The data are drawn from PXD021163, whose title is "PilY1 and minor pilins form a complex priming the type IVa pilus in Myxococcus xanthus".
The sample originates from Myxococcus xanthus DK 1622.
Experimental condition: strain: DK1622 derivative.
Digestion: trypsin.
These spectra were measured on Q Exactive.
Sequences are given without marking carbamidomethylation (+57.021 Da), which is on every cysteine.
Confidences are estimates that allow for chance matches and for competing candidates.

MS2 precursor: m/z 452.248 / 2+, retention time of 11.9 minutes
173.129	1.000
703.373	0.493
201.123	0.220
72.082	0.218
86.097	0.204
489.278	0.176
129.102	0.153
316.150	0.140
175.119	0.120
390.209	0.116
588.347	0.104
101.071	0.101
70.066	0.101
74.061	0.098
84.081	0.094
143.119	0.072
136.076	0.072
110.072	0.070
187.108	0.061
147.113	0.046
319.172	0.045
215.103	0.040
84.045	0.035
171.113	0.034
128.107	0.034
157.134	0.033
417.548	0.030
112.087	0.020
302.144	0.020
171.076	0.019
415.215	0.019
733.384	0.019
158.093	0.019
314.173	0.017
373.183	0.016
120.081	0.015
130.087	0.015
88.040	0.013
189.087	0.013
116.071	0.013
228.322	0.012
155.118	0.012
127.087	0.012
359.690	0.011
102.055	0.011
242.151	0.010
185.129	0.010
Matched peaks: y1 +R = 175.12, y3 +GS = 319.17, y4 +A = 390.21, y5 +V = 489.28, y6 +V = 588.35, y7 +D = 703.37, b2 +TV = 201.12, b3 +D = 316.15, b4 +V = 415.22, y1-NH3 = 158.09, y3-NH3 = 302.14, y4-NH3 = 373.18, a1 = 74.06, a2 = 173.13, internal VA-CO = 143.12, internal VA = 171.11, internal VD-CO = 187.11, internal VD = 215.10, internal VDV = 314.17, imm(V) = 72.08, imm(D) = 88.04, imm(R-NH3) = 112.09
Leading candidate: TVDVVAGSR (99%)
Elemental formula: C37H66N12O14
Intensity explained: 73%
Backbone bonds with an ion: 6 of 8
Protein's organism: Myxococcus xanthus
Order not shown by the fragments: T1-V2, G7-S8